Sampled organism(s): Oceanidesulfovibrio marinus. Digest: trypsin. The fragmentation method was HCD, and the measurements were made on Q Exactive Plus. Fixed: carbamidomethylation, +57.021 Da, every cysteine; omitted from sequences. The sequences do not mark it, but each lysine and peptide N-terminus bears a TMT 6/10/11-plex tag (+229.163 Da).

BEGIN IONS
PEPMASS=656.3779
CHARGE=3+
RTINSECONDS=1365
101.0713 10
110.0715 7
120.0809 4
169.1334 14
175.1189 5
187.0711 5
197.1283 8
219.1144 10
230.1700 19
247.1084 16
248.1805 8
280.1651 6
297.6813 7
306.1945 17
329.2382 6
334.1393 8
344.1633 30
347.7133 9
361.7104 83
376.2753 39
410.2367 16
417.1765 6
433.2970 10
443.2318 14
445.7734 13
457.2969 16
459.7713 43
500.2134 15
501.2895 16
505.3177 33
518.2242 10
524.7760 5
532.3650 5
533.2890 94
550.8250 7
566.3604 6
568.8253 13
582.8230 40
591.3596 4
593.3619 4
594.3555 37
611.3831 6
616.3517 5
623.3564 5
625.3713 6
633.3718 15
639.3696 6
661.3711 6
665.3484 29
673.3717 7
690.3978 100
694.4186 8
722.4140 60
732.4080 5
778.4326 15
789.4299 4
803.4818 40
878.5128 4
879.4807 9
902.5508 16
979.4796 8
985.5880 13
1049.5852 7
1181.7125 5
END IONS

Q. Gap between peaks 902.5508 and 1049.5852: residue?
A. The difference is 147.0344, which corresponds to methionine (M) with oxidation, residue mass 147.0354.

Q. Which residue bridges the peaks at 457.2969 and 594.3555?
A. The match is histidine (H): gap 137.0586, residue mass 137.0589.

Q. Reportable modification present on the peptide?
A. Yes. Modification list: oxidation on M7.

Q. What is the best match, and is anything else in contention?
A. VQHQPVM[+15.9949]VIGQEK
Reliability: 99%
Close rivals: none

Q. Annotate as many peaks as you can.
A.
101.0713  imm(Q)
110.0715  imm(H)
169.1334  internal-PV-CO
197.1283  internal-PV
219.1144  internal-VM[+15.9949]-CO
230.1700  cleaved tag
247.1084  internal-VM[+15.9949]
297.6813  b3^2
329.2382  b1
344.1633  internal-PVM[+15.9949]
361.7104  b4^2
376.2753  y1
410.2367  b5^2
443.2318  internal-PVM[+15.9949]V
457.2969  b2
459.7713  b6^2
505.3177  y2
524.7760  b7-NH3^2
533.2890  b7^2
566.3604  a3
582.8230  b8^2
591.3596  y9-CH4SO^2
594.3555  b3
616.3517  y3-NH3
623.3564  y9^2
633.3718  y3
639.3696  b9^2
673.3717  y4-NH3
690.3978  y4
694.4186  a4
722.4140  b4
803.4818  y5
902.5508  y6
985.5880  y7-CH4SO
1049.5852  y7
1181.7125  y9-CH4SO
Apparently also in the isolation window: ASTTAAGEAPDTTYLNR [z=3] - y1 175.1189, b5 661.3711, b6 732.4080, b7 789.4299, y8 979.4796